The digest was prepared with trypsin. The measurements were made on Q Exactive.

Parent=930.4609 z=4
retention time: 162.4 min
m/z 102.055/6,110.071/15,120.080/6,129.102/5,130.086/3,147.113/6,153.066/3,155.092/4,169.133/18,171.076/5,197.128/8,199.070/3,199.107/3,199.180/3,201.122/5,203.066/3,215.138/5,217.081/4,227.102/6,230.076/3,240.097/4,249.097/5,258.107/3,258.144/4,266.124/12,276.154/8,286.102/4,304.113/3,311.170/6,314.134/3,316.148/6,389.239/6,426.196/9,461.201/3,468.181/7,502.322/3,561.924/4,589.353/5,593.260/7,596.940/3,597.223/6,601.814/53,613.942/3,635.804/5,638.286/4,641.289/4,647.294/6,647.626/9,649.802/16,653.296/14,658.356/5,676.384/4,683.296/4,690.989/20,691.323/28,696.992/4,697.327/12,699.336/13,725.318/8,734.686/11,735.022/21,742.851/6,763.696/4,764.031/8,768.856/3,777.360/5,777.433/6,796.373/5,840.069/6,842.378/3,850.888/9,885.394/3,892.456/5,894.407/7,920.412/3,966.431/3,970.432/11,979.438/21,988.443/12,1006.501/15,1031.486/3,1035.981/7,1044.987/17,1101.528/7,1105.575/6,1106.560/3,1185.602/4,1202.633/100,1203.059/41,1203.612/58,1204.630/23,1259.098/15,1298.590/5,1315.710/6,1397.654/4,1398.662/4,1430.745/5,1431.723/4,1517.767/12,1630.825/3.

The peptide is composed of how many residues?
Length: 34 residues.

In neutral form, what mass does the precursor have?
3717.814 Da, i.e. (m/z − 1.00728) × 4.

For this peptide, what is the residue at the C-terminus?
K (lysine).

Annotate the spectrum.
ion	m/z
Imm-E	102.06
Imm-H	110.07
Imm-F	120.08
y1-H2O	129.10
y1-NH3	130.09
y1	147.11
PV-CO internal	169.13
PV internal	197.13
ES-H2O internal	199.07
PE-CO internal	199.11
IS internal	201.12
SD internal	203.07
TL internal	215.14
ES internal	217.08
PE internal	227.10
ND internal	230.08
b2-NH3	249.10
y2-H2O	258.14
b2	266.12
y2	276.15
SSE-H2O internal	286.10
SSE internal	304.11
PVN internal	311.17
PES internal	314.13
ISD internal	316.15
y3	389.24
PVND internal	426.20
PESF internal	461.20
b4	468.18
y4	502.32
y5	589.35
b10²⁺	593.26
b5	597.22
y11²⁺	601.81
b11-NH3²⁺	641.29
b11²⁺	649.80
y12²⁺	658.36
y6	676.38
b19³⁺	696.99
a6	697.33
b12²⁺	699.34
b6	725.32
b20³⁺	734.69
b20³⁺ isotope	735.02
b13²⁺	742.85
b21³⁺	763.70
b21³⁺ isotope	764.03
b14-H2O²⁺	777.36
y7	777.43
b15-NH3²⁺	842.38
b15²⁺	850.89
b16-H2O²⁺	885.39
y8	892.46
b16²⁺	894.41
b18-H2O²⁺	979.44
b18²⁺	988.44
y9	1006.50
b19-H2O²⁺	1035.98
b19²⁺	1044.99
b20²⁺	1101.53
y10	1105.58
y11-NH3	1185.60
b23²⁺	1259.10
b11	1298.59
y12	1315.71
b12	1397.65
b12 isotope	1398.66
y14	1517.77

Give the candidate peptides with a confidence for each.
HQSDEKPESFIVSSESSTLISDIPVNDTSSLIEK
Assignment confidence: 99%
Runners-up: -

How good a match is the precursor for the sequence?
Theoretical m/z 930.4600; mass error +1.0 ppm.

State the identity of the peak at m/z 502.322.
m/z 502.322 is y4: the last 4 residues (LIEK), charge 1+.

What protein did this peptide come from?
Bm4637 (Bm4637, A0A1I9GC68), residues 863 to 896.

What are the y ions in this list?
y1, y2, y3, y4, y5, y6, y7, y8, y9, y10, y11, y12 and y14.